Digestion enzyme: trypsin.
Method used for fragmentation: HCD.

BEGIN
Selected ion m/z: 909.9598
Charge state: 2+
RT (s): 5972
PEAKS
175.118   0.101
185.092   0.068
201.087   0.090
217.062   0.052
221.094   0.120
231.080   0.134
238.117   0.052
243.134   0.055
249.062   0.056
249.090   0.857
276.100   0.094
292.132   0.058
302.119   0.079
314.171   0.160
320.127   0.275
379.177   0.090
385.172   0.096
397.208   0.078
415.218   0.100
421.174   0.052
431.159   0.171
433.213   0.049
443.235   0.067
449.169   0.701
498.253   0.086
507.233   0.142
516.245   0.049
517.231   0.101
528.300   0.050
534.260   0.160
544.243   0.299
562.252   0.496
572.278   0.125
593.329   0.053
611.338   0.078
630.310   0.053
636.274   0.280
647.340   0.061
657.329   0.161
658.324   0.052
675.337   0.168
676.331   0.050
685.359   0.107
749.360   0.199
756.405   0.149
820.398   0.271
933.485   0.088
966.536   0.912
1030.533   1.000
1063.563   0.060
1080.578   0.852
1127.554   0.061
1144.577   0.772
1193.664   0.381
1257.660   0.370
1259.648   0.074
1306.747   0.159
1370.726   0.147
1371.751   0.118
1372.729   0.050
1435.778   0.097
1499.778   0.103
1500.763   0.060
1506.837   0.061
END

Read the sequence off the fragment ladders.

The precursor sits at m/z 909.9598 with charge 2+, so the neutral mass is 1817.905 Da.

The y-ion series, read from the C-terminus, with a start of 19.018 (water plus a proton):
y1 175.118: +156.100 = R
y3 379.177: +204.059 = a mass that would fit G + M(+15.99)
y4 507.233: +128.056 = Q
y5 636.274: +129.041 = E
y6 749.360: +113.086 = L/I
y7 820.398: +71.038 = A
y8 933.485: +113.087 = L/I
y9 1030.533: +97.048 = P
y10 1144.577: +114.044 = N
y11 1257.660: +113.083 = L/I
y13 1499.778: +242.118 = a mass that would fit E + L/I, or K + N, or N + Q
From the last y ion up to MH+: 319.13 = a stretch of undetermined residues

Series: b; read from: N-terminus; start: a proton (1.007):
b2 249.090: +248.083 = a mass that would fit M(+15.99) + T
b3 320.127: +71.037 = A
b4 449.169: +129.042 = E
b5 562.252: +113.083 = L/I
b6 675.337: +113.085 = L/I

These steps get as far as [248.083 Da]AELLNPLALEQ[204.059 Da]R, leaving the gaps open. L stands for leucine or isoleucine, which have the same mass.

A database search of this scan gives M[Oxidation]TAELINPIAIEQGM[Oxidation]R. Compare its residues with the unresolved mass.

Gap 248.083 -> M[Oxidation]T (248.083)
Gap 204.059 -> GM[Oxidation] (204.057)
The peptide's calculated mass is 1817.902 Da.

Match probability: 0.99
Identified fragments:
m/z 175.118: y1
m/z 185.092: b2-CH4SO
m/z 201.087: int AE
m/z 221.094: a2
m/z 231.080: b2-H2O
m/z 243.134: int EL
m/z 249.090: b2
m/z 292.132: a3
m/z 302.119: b3-H2O
m/z 314.171: int AEL
m/z 320.127: b3
m/z 379.177: y3
m/z 385.172: b4-CH4SO
m/z 415.218: int TAEL
m/z 421.174: a4
m/z 431.159: b4-H2O
m/z 443.235: y4-CH4SO
m/z 449.169: b4
m/z 498.253: b5-CH4SO
m/z 507.233: y4
m/z 534.260: a5
m/z 544.243: b5-H2O
m/z 562.252: b5
m/z 572.278: y5-CH4SO
m/z 611.338: b6-CH4SO
m/z 636.274: y5
m/z 647.340: a6
m/z 657.329: b6-H2O
m/z 675.337: b6
m/z 685.359: y6-CH4SO
m/z 749.360: y6
m/z 820.398: y7
m/z 933.485: y8
m/z 966.536: y9-CH4SO
m/z 1030.533: y9
m/z 1080.578: y10-CH4SO
m/z 1127.554: y10-NH3
m/z 1144.577: y10
m/z 1193.664: y11-CH4SO
m/z 1257.660: y11
m/z 1306.747: y12-CH4SO
m/z 1499.778: y13